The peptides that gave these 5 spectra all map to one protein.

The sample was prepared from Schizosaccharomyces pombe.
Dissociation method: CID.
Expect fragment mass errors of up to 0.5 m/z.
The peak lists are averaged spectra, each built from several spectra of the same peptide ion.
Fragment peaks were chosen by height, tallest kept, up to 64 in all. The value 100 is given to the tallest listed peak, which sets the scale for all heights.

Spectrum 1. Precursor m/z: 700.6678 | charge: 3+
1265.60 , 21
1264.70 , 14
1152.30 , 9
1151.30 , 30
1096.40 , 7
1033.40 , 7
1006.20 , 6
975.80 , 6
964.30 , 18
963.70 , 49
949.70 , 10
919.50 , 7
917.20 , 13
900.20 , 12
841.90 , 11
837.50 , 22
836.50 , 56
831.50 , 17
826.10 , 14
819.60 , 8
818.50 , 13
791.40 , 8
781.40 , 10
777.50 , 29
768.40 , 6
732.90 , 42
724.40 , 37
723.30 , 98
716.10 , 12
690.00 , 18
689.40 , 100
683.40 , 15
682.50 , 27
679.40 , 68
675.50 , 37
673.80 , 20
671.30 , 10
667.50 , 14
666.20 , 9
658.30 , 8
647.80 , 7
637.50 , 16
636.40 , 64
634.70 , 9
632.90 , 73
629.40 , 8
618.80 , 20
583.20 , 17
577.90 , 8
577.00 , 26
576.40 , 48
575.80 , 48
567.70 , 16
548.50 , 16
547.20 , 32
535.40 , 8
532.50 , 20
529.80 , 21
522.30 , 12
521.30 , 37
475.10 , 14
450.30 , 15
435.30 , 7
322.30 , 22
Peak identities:
322.30: y2 +FR
450.30: y3 +Q
521.30: y4 +A
636.40: y5 +D
723.30: y6 +S
836.50: y7 +L
949.70: y8 +I
1096.40: y9 +F
777.50: y13++
547.20: b5
1151.30: b10
576.40: b10++
1264.70: b11 +I
632.90: b11++
689.40: b12++ +L
732.90: b13++ +S
826.10: b15++ +DA
963.70: b17++ +QF
818.50: y7-H2O
768.40: y13-H2O++
781.40: b14-H2O++
522.30: y4 isotope
637.50: y5 isotope
724.40: y6 isotope
819.60: y7-H2O isotope
837.50: y7 isotope
1152.30: b10 isotope
Suggested sequence: VEGNM(ox)PC(cam)LSFILSDAQFR
Reliability: 0.99

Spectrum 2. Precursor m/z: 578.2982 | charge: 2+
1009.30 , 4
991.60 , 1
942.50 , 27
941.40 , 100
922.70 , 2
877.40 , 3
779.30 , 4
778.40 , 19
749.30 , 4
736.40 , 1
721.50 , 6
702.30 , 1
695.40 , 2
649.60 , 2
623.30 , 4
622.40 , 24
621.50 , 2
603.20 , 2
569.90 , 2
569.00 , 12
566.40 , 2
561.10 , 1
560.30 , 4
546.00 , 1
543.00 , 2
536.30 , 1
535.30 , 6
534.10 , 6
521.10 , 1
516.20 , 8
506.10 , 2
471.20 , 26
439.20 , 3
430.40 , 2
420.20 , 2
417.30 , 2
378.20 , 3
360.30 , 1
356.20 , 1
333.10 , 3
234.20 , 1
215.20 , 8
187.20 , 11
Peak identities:
333.10: y3 +VSK
420.20: y4 +S
535.30: y5 +D
622.40: y6 +S
721.50: y7 +V
778.40: y8 +G
941.40: y9 +Y
471.20: y9++
215.20: b2 +TI
378.20: b3 +Y
534.10: b5 +GV
621.50: b6 +S
1009.30: b10
516.20: b5-H2O
187.20: a2
569.00: p-H2O++
536.30: y5 isotope
623.30: y6 isotope
779.30: y8 isotope
942.50: y9 isotope
Suggested sequence: TIYGVSDSVSK
Reliability: 0.99

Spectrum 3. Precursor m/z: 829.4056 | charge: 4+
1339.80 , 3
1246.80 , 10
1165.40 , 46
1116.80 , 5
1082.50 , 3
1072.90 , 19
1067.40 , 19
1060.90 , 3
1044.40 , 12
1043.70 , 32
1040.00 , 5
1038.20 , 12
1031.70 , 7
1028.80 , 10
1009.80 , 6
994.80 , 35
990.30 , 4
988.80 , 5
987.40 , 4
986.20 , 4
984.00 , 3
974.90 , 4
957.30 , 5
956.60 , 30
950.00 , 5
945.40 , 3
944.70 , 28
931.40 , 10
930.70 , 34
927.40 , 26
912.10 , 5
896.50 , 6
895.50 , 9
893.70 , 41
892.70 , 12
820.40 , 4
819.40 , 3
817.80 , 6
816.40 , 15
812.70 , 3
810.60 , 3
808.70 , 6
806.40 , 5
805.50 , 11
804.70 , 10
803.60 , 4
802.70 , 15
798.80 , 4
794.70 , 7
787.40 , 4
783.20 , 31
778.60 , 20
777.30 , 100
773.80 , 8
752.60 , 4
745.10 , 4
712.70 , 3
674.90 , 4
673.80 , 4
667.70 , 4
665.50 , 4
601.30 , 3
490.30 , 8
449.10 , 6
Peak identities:
805.50: y6
802.70: y13++
895.50: y15++ +SV
1067.40: y18++ +DEV
1165.40: y20++ +PV
777.30: y20+++
1339.80: y22++ +WY
893.70: y22+++
927.40: y23+++ +T
956.60: y24+++ +S
994.80: y25+++ +D
1043.70: y26+++ +F
449.10: b4
787.40: y6-H2O
1044.40: b18-H2O++
1072.90: y27+++ or b19-H2O++
1246.80: y21++ or b22-H2O++
806.40: y6 isotope
Suggested sequence: VSFDSTWYPVDEVSVHQEGSFLYELKPR
Reliability: 0.99

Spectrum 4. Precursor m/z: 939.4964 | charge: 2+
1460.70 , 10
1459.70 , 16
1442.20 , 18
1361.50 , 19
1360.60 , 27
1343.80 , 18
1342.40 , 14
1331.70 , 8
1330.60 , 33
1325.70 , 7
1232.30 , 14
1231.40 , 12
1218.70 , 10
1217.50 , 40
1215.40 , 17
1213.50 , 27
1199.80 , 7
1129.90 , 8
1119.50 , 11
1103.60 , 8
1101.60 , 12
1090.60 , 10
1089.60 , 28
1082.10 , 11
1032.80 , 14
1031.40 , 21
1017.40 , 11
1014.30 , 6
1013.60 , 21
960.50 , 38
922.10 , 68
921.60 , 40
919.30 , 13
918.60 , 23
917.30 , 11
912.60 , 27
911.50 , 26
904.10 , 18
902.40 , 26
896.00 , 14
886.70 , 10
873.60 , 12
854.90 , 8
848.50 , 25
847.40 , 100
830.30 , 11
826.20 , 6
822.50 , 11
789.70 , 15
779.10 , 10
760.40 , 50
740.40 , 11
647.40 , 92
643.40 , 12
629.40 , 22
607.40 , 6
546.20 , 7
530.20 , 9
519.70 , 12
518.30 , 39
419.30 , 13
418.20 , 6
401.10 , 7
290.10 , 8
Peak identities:
290.10: y2 +DR
419.30: y3 +E
518.30: y4 +V
647.40: y5 +E
760.40: y6 +L
847.40: y7 +S
960.50: y8 +L
1089.60: y9 +E
1217.50: y10 +Q
1330.60: y11 +L
779.10: y13++ +LL
822.50: y14++ +S
789.70: b7
918.60: b8 +E
1031.40: b9 +L
1360.60: b12 +SLE
1459.70: b13 +V
401.10: y3-H2O
830.30: y7-NH3
1199.80: y10-H2O
418.20: b4-NH3
530.20: b5-H2O
643.40: b6-H2O
1013.60: b9-H2O
1101.60: b10-NH3
1343.80: b12-NH3
848.50: y7 isotope
1090.60: y9 isotope
1218.70: y10 isotope
1331.70: y11 isotope
1361.50: b12 isotope
1460.70: b13 isotope
Suggested sequence: YASLLLQELSLEVEDR
Reliability: 0.99

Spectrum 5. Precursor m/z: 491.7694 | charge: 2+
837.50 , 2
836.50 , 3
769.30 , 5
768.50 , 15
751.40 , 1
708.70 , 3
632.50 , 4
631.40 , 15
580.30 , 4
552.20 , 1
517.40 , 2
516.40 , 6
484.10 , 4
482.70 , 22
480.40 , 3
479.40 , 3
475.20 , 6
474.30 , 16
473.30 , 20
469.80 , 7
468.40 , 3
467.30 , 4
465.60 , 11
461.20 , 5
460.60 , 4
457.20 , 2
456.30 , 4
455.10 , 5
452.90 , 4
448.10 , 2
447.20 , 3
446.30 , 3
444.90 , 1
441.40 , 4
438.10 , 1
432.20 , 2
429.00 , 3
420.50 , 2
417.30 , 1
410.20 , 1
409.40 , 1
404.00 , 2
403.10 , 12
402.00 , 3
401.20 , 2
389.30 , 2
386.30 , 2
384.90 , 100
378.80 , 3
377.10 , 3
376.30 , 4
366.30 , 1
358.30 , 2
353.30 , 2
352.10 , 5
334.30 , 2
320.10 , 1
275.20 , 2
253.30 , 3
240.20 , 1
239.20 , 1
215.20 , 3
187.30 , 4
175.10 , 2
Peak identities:
275.20: y2 +QK
403.10: y3 +Q
516.40: y4 +I
631.40: y5 +D
768.50: y6 +H
384.90: y6++
215.20: b2 +TL
467.30: b4 +HD
580.30: b5 +I
836.50: b7 +QQ
334.30: b3-H2O
482.70: p-H2O++
404.00: y3 isotope
517.40: y4 isotope
632.50: y5 isotope
837.50: b7 isotope
Suggested sequence: TLHDIQQK
Reliability: 0.99

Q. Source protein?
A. Intermembrane lipid transfer protein vps1302 (vps1302, O42926).